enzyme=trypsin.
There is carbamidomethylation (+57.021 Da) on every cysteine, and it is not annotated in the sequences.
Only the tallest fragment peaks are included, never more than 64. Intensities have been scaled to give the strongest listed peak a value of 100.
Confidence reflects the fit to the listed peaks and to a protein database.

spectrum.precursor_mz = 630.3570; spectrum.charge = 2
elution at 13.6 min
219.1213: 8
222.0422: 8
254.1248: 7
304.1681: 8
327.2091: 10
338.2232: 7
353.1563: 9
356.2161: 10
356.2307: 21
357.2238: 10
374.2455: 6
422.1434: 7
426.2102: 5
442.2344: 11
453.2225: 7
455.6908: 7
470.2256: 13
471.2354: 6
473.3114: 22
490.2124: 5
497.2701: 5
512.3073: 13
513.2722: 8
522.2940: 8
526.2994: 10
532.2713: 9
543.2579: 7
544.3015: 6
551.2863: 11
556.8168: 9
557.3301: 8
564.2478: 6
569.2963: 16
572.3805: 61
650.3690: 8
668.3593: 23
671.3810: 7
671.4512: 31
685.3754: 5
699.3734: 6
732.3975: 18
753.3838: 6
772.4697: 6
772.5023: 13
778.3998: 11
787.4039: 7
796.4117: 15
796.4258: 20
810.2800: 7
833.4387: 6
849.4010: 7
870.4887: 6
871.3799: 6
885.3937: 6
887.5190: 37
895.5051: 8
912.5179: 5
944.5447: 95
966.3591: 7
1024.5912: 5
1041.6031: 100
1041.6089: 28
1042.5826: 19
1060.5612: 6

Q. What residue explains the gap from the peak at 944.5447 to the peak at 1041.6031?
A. The gap is 97.0584, which matches proline (P), residue mass 97.0528.

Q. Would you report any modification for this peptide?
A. No, nothing to report.

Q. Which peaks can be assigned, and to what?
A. 356.2307 y3-H2O, 374.2455 y3, 470.2256 PGDTV internal, 473.3114 y4, 512.3073 y10-H2O 2+, 556.8168 y11 2+, 569.2963 PGDTVV internal, 572.3805 y5, 671.4512 y6, 772.5023 y7, 787.4039 b8, 870.4887 y8-NH3, 887.5190 y8, 944.5447 y9, 1024.5912 y10-NH3, 1041.6031 y10

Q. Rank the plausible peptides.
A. FAPGDTVVVQVK
Estimated confidence: very high, 99%

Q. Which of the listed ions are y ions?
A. y3, y4, y5, y6, y7, y8, y9, y10 and y11.

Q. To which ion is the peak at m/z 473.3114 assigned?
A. The peak at m/z 473.3114 is y4: the last 4 residues (VQVK), charge 1+.

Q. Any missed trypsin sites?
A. Missed sites: 0.

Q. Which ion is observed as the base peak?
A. The ion at m/z 1041.6031 is y10, corresponding to the last 10 residues (PGDTVVVQVK), charge 1+.